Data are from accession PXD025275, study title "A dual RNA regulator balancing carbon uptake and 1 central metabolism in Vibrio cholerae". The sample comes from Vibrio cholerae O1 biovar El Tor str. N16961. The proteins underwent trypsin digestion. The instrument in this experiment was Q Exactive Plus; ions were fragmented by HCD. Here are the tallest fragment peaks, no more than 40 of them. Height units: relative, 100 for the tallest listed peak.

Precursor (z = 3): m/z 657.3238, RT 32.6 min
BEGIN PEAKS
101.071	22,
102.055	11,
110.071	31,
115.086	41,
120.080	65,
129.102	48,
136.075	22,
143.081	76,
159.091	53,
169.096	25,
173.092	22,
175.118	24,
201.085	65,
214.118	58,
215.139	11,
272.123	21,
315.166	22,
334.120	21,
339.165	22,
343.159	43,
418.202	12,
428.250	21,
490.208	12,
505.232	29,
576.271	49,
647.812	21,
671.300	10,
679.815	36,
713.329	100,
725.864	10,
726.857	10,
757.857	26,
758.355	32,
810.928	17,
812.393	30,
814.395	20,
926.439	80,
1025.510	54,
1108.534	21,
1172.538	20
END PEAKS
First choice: AAAELGVWM(+15.99)VNVHASGGER [0.99]
Formula: C84H132N26O27S
Theoretical neutral mass: 1968.9476 Da
Precursor error: +1.0 ppm
Cleavages seen: 14 of 18
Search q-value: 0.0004
From protein: Orotidine 5'-phosphate decarboxylase (pyrF, Q9KQT7)
Position in protein: 76-94
Neutral mass: 1968.950 Da
Order not fixed by the main ion series: G6-V7, G16-E18
Peaks accounted for: 102.055 is Imm-E | 110.071 is Imm-H | 115.086 is a2 | 143.081 is b2 | 159.091 is Imm-W | 173.092 is internal-AE-CO | 175.118 is y1 | 201.085 is internal-AE | 214.118 is b3 | 272.123 is internal-AAE | 315.166 is a4 | 334.120 is internal-WM(+15.99) | 343.159 is b4 | 418.202 is y4 | 490.208 is internal-GVWM(+15.99) | 505.232 is y5 | 576.271 is y6 | 647.812 is y12-CH4SO++ | 671.300 is y12-NH3++ | 679.815 is y12++ | 713.329 is y7 | 725.864 is y14-CH4SO++ | 757.857 is y14++ | 758.355 is y14++ M+1 | 812.393 is y8 | 814.395 is y15++ | 926.439 is y9 | 1025.510 is y10 | 1172.538 is y11